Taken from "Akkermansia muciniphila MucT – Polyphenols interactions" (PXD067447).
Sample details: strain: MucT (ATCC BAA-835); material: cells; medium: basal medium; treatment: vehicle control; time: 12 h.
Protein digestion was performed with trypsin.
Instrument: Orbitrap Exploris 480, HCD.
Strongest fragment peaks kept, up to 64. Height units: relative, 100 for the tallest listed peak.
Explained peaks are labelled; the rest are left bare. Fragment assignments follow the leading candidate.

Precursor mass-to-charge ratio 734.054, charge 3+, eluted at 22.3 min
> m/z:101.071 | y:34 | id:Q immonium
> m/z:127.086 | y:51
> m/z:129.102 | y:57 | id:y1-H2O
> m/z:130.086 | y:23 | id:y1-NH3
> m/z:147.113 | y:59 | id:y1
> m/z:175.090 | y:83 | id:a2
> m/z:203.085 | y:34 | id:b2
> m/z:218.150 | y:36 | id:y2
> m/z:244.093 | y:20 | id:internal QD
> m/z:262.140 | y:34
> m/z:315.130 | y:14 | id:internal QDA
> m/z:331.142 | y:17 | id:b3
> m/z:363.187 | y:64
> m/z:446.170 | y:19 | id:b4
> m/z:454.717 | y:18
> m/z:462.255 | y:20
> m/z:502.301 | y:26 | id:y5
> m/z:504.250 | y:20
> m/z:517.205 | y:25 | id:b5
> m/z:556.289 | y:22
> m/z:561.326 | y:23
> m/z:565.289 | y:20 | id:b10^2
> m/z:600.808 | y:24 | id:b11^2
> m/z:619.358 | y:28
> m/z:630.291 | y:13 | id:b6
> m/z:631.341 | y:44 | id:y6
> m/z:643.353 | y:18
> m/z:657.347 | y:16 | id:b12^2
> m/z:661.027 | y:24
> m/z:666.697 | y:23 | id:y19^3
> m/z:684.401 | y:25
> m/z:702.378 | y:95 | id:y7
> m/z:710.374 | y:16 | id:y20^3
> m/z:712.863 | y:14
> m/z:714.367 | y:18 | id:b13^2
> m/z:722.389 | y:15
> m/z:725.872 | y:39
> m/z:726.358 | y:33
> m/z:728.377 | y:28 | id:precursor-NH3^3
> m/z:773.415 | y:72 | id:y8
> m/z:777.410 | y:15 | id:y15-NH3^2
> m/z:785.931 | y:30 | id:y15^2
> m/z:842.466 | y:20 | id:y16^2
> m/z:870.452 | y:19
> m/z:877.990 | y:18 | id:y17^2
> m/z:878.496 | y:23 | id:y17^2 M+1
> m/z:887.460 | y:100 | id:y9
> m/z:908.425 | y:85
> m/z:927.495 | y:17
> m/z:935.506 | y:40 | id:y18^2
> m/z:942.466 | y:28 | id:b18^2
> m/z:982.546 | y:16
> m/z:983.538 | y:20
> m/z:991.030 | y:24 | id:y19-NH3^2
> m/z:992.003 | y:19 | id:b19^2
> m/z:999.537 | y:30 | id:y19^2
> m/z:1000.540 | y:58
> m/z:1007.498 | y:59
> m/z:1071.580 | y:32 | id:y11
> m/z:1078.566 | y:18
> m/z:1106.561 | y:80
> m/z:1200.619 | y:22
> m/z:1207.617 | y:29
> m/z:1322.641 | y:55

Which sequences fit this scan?
AMQDALKNKEALNAAEANVAK
Confidence: almost certain, 99%
Likely co-fragmented peptide: RFPGYATDVVTDK (2+), giving y2 262.14, y3 363.19, y4 462.26, y5 561.33, b8 908.43, b9 1007.50, b10 1106.56, b11 1207.62, b12 1322.64